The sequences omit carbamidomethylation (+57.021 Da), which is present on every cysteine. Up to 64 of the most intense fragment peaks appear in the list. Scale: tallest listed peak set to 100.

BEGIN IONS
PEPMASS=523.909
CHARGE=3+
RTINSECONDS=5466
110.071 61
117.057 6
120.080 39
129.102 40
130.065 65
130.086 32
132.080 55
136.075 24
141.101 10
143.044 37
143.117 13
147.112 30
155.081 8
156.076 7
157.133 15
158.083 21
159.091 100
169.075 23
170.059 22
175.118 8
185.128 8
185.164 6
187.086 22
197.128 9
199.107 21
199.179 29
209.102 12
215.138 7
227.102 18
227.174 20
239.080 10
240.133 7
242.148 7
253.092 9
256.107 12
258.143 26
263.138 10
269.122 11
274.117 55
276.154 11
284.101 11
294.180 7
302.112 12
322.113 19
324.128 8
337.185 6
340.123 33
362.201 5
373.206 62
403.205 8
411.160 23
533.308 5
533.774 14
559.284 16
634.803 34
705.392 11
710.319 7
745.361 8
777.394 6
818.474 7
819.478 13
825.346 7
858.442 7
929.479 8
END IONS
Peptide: DWSDHALWWPEK (0.99)
Chemical formula: C75H96N18O20
Calculated monoisotopic mass: 1568.7048 Da
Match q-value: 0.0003
Protein match: BMA-UNC-112 (bma-unc-112, A0A0K0J7L2)
Measured neutral mass: 1568.705 Da
Order not fixed by the main ion series: D1-W2, S3-D4
Interpreted peaks: y1 +K (147.112), y2 +E (276.154), y3 +P (373.206), y4 +W (559.284), y5 +W (745.361), y6 +L (858.442), y7 +A (929.479), y8 2+ +H (533.774), y10 2+ +SD (634.803), b2 +DW (302.112), b7 (825.346), y1-H2O (129.102), y1-NH3 (130.086), y2-H2O (258.143), b2-H2O (284.101), a2 (274.117), internal SDH-H2O (322.113), internal DHA (324.128), internal SDH (340.123), internal SDHA (411.160), imm H (110.071), imm W (159.091)

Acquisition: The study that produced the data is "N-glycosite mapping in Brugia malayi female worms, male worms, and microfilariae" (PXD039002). Species: Brugia malayi. The study maps N-linked glycosylation sites across the proteome of the filarial parasite Brugia malayi at three host stages: adult female worms, adult male worms and microfilariae. Tryptic peptides were deglycosylated with PNGase F in 18O water, either without enrichment (total) or after Fbs1-GYR enrichment of N-glycopeptides. Each stage sample was a pooled lysate analysed in technical triplicate. The sample: material: microfilariae; time: microfilariae; treatment: PNGase F deglycosylation in 18O water; extract: total tryptic peptides (no enrichment). For digestion, trypsin was used. Mass spectrometer: Q Exactive. Fragmentation method: HCD.